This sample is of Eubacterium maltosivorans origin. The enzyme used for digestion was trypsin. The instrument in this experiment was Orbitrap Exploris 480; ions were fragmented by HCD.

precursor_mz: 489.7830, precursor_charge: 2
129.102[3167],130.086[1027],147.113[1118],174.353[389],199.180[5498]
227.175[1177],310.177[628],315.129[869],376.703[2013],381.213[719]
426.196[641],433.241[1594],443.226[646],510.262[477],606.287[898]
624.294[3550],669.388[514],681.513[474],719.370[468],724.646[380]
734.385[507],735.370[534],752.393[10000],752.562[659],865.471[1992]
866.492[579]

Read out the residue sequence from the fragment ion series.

The precursor sits at m/z 489.7830 with charge 2+, so the neutral mass is 977.551 Da.

Start at 19.018 (water plus a proton) and follow the y series from the C-terminus:
y1 147.113: +128.095 = K
y2 310.177: +163.064 = Y
y3 381.213: +71.036 = A
y4 510.262: +129.049 = E
y5 624.294: +114.032 = N
y6 752.393: +128.099 = K
y7 865.471: +113.078 = L/I
End of the y ladder to MH+: 113.09 = L/I

From the N-terminus, the b series, with one proton (1.007) as its origin:
b2 227.175: +226.168 = a mass that would fit L/I + L/I
b ion 669.388: +442.213 = a gap of unknown composition
From the last b ion to the whole peptide (MH+ - H2O): 291.16 = a gap (could be K + Y, in either order)

So the match is LIKNEAYK, and its mass works out to 977.555 Da. Telling L from I takes more than these masses.

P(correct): 0.99
Fragment matches: y1 at 147.113 | y2 at 310.177 | y3 at 381.213 | y4 at 510.262 | y5 at 624.294 | y6 at 752.393 | y6²⁺ at 376.703 | y7 at 865.471 | y7²⁺ at 433.241 | b2 at 227.175 | b6 at 669.388 | y1-H2O at 129.102 | y1-NH3 at 130.086 | y5-H2O at 606.287 | y6-H2O at 734.385 | y6-NH3 at 735.370 | a2 at 199.180 | internal NEA at 315.129 | internal KNEA at 443.226